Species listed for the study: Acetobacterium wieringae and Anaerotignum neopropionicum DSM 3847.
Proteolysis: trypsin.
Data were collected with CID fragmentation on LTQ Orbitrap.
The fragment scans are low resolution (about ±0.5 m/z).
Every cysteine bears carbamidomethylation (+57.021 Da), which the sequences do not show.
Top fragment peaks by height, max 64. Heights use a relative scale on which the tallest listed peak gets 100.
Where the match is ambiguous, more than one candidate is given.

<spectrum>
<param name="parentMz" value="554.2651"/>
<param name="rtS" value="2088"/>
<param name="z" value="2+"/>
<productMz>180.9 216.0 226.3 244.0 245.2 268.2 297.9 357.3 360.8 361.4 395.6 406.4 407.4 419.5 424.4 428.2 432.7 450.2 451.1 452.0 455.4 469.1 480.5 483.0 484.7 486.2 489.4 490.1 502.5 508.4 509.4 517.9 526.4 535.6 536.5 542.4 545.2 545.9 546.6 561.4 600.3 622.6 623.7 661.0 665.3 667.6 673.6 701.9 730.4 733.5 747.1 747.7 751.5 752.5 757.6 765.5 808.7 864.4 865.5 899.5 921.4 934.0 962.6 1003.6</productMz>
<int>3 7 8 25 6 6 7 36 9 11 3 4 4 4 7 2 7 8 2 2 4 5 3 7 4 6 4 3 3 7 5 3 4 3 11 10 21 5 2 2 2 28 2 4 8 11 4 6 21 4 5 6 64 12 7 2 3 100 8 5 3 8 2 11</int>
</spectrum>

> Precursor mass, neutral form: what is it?
1106.516 Da, i.e. (m/z − 1.00728) × 2.

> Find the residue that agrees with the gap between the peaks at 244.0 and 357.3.
Observed difference: 113.3. Matching residue: leucine or isoleucine (L/I). Residue mass: 113.1.

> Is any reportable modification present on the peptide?
None to report.

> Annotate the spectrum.
361.4: y(2)
508.4: y(3)
622.6: y(4)
751.5: y(5)
864.4: y(6)
244.0: b(2)
357.3: b(3)
600.3: b(5)
226.3: b(2)-H2O
730.4: b(6)-NH3
545.2: precursor-H2O 2+
623.7: y(4) 13C
752.5: y(5) 13C
865.5: y(6) 13C

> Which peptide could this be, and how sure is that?
NELENFWR
Confidence in the match: almost certain, 99%

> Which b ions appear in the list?
b2, b3 and b5.

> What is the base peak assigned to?
That's y(6) at m/z 864.4, in other words the last 6 residues (LENFWR), charge 1+.